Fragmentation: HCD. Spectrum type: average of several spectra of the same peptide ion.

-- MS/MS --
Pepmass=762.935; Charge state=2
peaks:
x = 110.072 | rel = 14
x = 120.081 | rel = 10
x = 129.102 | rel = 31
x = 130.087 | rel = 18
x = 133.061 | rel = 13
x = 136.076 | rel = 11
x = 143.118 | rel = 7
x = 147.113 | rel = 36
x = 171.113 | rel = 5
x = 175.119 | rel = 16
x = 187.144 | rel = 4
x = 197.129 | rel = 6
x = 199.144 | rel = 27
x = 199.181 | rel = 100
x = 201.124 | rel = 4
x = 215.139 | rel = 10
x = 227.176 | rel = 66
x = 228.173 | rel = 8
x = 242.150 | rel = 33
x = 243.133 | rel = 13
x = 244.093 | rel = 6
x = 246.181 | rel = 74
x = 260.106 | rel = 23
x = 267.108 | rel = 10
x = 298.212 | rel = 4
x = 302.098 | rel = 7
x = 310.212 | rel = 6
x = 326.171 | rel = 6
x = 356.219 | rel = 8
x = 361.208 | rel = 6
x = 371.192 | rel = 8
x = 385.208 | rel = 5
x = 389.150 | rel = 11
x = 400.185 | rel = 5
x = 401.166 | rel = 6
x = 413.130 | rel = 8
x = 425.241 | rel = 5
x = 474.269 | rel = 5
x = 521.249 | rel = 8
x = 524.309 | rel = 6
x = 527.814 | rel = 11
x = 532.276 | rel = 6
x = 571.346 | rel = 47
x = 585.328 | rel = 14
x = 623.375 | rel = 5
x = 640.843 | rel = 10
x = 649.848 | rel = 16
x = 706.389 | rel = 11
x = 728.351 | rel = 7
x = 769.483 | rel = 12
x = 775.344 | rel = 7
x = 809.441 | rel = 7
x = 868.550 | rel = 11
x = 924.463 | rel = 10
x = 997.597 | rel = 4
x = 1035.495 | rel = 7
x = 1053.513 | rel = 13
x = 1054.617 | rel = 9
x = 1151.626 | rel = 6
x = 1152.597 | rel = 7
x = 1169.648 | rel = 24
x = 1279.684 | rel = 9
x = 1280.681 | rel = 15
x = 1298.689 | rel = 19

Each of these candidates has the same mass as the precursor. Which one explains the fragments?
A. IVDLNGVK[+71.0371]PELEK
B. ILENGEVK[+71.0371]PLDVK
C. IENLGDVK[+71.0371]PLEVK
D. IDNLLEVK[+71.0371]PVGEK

B fits best. Matched b and y fragment ions: 2 for A, 12 for B, 5 for C and 2 for D.

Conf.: firm
Peak labels: {"y1-H2O": 129.10, "y1-NH3": 130.09, "y1": 147.11, "a2": 199.18, "LE-CO internal": 215.14, "b2": 227.18, "y2-H2O": 228.17, "LE internal": 243.13, "EN internal": 244.09, "y2": 246.18, "PLD internal": 326.17, "b3": 356.22, "y3": 361.21, "NGEV internal": 400.19, "PLDV internal": 425.24, "y5": 571.35, "y10(2+)": 585.33, "y11-H2O(2+)": 640.84, "y11(2+)": 649.85, "y12(2+)": 706.39, "y10-H2O": 1151.63, "y10": 1169.65, "b11": 1279.68, "y11-H2O": 1280.68, "y11": 1298.69}